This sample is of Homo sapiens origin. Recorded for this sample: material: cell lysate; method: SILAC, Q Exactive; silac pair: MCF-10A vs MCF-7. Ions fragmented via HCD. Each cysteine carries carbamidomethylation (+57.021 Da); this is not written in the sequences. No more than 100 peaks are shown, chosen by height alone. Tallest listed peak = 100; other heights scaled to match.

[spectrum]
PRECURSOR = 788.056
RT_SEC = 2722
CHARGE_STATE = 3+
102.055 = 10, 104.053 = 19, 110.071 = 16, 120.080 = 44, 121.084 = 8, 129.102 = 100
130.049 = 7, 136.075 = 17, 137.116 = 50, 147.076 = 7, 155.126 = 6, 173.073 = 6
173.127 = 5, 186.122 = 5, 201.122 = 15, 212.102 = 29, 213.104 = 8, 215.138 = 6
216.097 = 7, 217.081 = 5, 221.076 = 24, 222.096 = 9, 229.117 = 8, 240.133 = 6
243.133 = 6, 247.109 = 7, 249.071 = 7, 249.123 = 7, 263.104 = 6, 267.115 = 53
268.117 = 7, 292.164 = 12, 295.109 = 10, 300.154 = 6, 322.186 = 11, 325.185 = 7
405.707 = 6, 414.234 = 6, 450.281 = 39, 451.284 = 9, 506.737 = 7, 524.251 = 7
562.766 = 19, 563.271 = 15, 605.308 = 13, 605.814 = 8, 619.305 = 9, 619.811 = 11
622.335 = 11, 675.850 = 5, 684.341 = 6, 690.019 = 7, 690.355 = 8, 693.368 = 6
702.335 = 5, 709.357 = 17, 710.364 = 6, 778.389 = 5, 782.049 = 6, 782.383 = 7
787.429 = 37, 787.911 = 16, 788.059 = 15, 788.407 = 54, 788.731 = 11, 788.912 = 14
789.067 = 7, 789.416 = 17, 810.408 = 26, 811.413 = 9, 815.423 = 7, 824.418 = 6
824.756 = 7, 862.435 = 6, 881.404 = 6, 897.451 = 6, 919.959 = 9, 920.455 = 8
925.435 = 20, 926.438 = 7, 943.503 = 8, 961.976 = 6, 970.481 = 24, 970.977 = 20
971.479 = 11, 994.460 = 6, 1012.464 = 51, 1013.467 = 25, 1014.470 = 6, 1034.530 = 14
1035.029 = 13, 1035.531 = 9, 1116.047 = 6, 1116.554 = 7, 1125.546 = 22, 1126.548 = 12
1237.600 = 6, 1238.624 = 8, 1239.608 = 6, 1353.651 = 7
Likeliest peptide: MYKTDLEKDIISDTSGDFRK
Est. probability: 99%
Mods: none; Formula: C102H164N26O36S; Bonds covered: 15 of 19; Precursor neutral mass: 2361.146 Da
Peak annotations: 450.281 y3 | 622.335 y5 | 709.357 y6 | 810.408 y7 | 405.707 y7++ | 925.435 y8 | 1012.464 y9 | 506.737 y9++ | 1125.546 y10 | 1238.624 y11 | 619.811 y11++ | 1353.651 y12 | 862.435 y15++ | 919.959 y16++ | 970.481 y17++ | 1034.530 y18++ | 690.019 y18+++ | 1116.047 y19++ | 295.109 b2 | 212.102 b3++ | 524.251 b4 | 881.404 b7 | 562.766 b9++ | 1237.600 b10 | 619.305 b10++ | 675.850 b11++ | 129.102 y1-H2O | 605.308 y5-NH3 | 994.460 y9-H2O | 267.115 a2 | 782.049 p-H2O+++ | 173.127 int IS-CO | 201.122 int IS | 215.138 int LE-CO | 217.081 int TD | 229.117 int DL | 243.133 int LE | 292.164 int YK | 102.055 imm E | 104.053 imm M | 120.080 imm F | 136.075 imm Y | 121.084 imm F isotope | 268.117 a2 isotope | 451.284 y3 isotope | 563.271 b9++ isotope | 690.355 y18+++ isotope | 710.364 y6 isotope | 782.383 p-H2O+++ isotope | 811.413 y7 isotope | 920.455 y16++ isotope | 926.438 y8 isotope | 970.977 y17++ isotope | 971.479 y17++ 2nd isotope | 1013.467 y9 isotope | 1014.470 y9 2nd isotope | 1035.029 y18++ isotope | 1035.531 y18++ 2nd isotope | 1116.554 y19++ isotope | 1126.548 y10 isotope